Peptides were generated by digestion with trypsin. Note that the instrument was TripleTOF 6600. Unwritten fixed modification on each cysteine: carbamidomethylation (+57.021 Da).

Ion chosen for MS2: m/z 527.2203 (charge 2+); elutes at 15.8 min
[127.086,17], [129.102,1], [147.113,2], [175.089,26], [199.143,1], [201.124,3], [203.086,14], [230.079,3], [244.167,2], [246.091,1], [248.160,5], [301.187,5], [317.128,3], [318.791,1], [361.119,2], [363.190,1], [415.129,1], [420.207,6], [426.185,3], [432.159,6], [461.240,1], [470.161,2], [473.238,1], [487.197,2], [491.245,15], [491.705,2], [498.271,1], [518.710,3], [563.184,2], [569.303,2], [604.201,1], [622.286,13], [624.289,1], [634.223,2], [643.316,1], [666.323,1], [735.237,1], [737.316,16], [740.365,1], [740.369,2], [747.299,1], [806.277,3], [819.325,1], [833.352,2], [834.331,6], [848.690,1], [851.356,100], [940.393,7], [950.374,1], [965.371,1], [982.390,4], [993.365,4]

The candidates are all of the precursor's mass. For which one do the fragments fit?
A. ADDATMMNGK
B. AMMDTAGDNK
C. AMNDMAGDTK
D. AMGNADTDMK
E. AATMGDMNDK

Answer: C
Count the b and y ions that match: 3 for A, 6 for B, 17 for C, 6 for D and 3 for E.

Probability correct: 99%
Annotation: y1-H2O (129.102); y1 (147.113); a2 (175.089); b2 (203.086); ND internal (230.079); MN internal (246.091); y2 (248.160); b3 (317.128); MND internal (361.119); y3 (363.190); b4-NH3 (415.129); y4 (420.207); y8(2+) (426.185); b4 (432.159); y5-H2O (473.238); y5 (491.245); y9(2+) (491.705); precursor-NH3(2+) (518.710); b5 (563.184); y6 (622.286); b6 (634.223); y7 (737.316); b8 (806.277); y8-H2O (833.352); y8-NH3 (834.331); y8 (851.356); y9-NH3 (965.371); y9 (982.390)